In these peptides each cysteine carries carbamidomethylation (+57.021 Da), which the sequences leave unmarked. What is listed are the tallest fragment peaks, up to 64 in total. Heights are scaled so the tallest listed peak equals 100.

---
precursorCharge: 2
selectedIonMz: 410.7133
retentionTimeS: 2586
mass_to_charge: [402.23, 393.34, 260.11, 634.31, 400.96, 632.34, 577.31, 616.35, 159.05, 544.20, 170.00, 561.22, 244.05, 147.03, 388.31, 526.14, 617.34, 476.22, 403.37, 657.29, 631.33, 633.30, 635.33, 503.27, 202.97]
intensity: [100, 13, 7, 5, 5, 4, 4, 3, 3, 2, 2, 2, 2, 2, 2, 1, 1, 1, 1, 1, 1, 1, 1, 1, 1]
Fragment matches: y1 147.03, y2 260.11, b5-17 544.20, b5 561.22, y5 577.31, y6-18 616.35, y6 634.31, y6 13C 635.33
Putative IDs: {"WGTSELK": "99%"}
Intensity explained: 15%
Bonds covered: 4 of 6
Protein match: Aconitate hydratase (HNR31_003237, A0A7V9Z9G2)
Protein's organism: Thermaerobacillus caldiproteolyticus
Order taken from the database: T3-E5

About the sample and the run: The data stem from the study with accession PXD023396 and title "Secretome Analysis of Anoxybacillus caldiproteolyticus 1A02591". Species of origin: Thermaerobacillus caldiproteolyticus. Sample conditions: strain: 1A02591; material: culture supernatant (secretome); medium: casein medium (0.3% casein, 0.2% yeast extract, artificial seawater, pH 7.5); time: 12 h growth at 55°C; extract: TCA/acetone precipitated proteins, trypsin digest; genome: JAEILW000000000. Proteins were subjected to digestion with trypsin. For these measurements the instrument was LTQ Orbitrap Elite and fragmentation was done by CID. Fragment tolerance: 0.5 m/z.